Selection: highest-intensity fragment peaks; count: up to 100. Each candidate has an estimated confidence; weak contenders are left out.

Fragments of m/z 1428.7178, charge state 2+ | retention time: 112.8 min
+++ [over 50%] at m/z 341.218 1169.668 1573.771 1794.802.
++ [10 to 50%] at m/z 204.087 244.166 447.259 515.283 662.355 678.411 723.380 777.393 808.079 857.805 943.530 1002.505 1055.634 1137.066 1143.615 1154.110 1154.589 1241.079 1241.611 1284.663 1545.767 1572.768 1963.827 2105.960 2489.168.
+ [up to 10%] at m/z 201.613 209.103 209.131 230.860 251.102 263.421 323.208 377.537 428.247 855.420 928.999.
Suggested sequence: DYEINRPTNNEILPTSYLHASSPPK, probability 90%
PTMs: none; Cleavages seen: 6 of 24; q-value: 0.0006; Neutral mass: 2855.421 Da; Stretches of unproven order: D1-L13, P14-L18, H19-A20, P24-K25
Labelled peaks: 244.166 -> y2, 251.102 -> a2, 323.208 -> y3-H2O, 341.218 -> y3, 428.247 -> y4, 515.283 -> y5, 723.380 -> y7, 1284.663 -> y12, 1572.768 -> b13

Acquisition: The sample was prepared from Schistosoma mansoni. Recorded for this sample: material: male head; time: adult, 45 days after mouse infection; sex: male. The proteins underwent trypsin digestion.